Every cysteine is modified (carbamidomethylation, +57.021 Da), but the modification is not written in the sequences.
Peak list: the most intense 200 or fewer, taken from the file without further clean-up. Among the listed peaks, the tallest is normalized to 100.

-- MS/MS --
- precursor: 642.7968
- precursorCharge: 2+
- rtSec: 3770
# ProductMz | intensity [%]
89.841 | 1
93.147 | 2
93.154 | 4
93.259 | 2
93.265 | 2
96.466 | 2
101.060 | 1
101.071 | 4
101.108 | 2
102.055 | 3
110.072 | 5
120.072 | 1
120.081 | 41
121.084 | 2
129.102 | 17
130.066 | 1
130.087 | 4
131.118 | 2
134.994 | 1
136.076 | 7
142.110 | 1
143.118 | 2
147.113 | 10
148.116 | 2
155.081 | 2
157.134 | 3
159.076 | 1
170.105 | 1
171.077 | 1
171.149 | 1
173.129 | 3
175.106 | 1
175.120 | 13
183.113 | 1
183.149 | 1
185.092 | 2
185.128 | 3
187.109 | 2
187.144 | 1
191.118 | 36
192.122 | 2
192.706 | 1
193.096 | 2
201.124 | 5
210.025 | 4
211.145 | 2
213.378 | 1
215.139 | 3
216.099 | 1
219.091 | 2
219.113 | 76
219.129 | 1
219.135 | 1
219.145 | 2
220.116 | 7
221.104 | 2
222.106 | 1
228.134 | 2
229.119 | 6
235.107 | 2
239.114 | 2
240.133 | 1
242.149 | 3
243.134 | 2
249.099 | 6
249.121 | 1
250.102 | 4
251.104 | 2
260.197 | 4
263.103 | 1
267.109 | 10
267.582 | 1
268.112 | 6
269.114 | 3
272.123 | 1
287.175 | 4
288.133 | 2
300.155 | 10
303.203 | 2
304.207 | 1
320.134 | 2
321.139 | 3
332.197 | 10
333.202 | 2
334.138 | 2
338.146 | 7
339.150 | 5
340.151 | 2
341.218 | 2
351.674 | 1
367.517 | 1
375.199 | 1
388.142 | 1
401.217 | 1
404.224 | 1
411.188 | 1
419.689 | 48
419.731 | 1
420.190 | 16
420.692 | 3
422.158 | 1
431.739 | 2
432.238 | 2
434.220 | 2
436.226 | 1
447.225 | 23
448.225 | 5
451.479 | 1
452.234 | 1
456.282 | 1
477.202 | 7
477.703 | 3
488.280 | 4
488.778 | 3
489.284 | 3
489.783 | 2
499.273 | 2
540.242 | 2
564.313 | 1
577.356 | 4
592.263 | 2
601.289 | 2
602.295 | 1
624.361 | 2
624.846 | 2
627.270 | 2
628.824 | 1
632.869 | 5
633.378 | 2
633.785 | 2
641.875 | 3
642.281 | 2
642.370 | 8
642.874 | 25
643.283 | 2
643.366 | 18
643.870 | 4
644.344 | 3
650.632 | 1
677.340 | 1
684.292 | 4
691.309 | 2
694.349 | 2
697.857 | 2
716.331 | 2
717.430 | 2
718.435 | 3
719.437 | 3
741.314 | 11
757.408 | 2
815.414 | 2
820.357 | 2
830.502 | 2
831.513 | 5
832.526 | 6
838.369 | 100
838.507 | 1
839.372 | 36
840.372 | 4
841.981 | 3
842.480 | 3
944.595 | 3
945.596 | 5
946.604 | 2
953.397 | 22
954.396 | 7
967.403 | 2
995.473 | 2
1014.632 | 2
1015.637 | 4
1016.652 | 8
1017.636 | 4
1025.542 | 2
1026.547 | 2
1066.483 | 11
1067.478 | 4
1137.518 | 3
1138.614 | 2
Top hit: FALDPGGSSYDR
Est. probability: 0.99
Competing matches: none
Modified residues: none
Chemical formula: C56H81N15O20
Calculated monoisotopic mass: 1283.5782 Da
Error: +0.6 ppm
Bond coverage: 9 of 11
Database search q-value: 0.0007
Observed mass: 1283.579 Da
What each peak is: 175.120 (y1+), 540.242 (y4+), 627.270 (y5+), 684.292 (y6+), 741.314 (y7+), 838.369 (y8+), 419.689 (y8++), 953.397 (y9+), 477.202 (y9++), 1066.483 (y10+), 1137.518 (y11+), 219.113 (b2+), 332.197 (b3+), 447.225 (b4+), 334.138 (y6-NH3++), 820.357 (y8-H2O+), 191.118 (a2+), 155.081 (internal-PG), 157.134 (internal-AL-CO), 185.128 (internal-AL), 201.124 (internal-LD-CO), 229.119 (internal-LD), 251.104 (internal-SY), 300.155 (internal-ALD), 120.081 (immonium F), 136.076 (immonium Y), 121.084 (immonium F iso1), 192.122 (a2+ iso1), 333.202 (b3+ iso1), 420.190 (y8++ iso1), 420.692 (y8++ iso2), 448.225 (b4+ iso1), 477.703 (y9++ iso1), 839.372 (y8+ iso1), 840.372 (y8+ iso2), 954.396 (y9+ iso1), 1067.478 (y10+ iso1)

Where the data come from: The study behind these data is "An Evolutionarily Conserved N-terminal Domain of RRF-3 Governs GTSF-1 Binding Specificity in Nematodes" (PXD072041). Species listed for the study: Caenorhabditis briggsae and Pristionchus pacificus. Experimental condition: material: whole animals (gravid adults); genotype: wild type; treatment: IgG control (rabbit IgG); time: adult; extract: immunoprecipitation. The enzyme used for digestion was trypsin. Setup: Q Exactive Plus, HCD.